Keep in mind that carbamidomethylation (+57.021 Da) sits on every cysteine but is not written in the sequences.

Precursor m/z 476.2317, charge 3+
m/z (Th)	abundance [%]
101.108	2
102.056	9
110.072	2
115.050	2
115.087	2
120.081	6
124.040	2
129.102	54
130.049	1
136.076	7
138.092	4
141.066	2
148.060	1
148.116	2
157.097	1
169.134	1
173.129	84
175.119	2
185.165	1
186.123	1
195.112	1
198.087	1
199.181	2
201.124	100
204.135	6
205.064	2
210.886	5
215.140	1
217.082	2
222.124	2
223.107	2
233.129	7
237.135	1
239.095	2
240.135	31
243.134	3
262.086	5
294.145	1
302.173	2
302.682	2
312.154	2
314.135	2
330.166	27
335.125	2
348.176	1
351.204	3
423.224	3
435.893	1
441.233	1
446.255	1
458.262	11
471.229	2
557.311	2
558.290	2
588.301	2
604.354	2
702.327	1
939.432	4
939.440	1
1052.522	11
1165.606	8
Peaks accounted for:
* 204.135 = y2
* 351.204 = y3
* 312.154 = y5²⁺
* 939.432 = y7
* 1052.522 = y8
* 1165.606 = y9
* 115.050 = b2
* 262.086 = b3
* 129.102 = y1-H2O
* 186.123 = y2-H2O
* 198.087 = b3-CH4SO
* 101.108 = imm(K)
* 102.056 = imm(E)
* 120.081 = imm(F)
Candidates, best first:
  GGM(+15.99)ILCRE(+14.02)EFGK [very weak]
  GGM(+15.99)ILCREE(+14.02)FGK [very weak]
  GGM(+15.99)ILCR(+14.02)EEFGK [very weak]
Precursor neutral mass: 1425.673 Da

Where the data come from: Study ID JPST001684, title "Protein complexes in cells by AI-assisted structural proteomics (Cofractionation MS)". The sample under study is from Bacillus subtilis subsp. subtilis str. 168. Experimental condition: strain: 168. Peptides were produced with trypsin as the protease. The mass spectrometer was Q Exactive.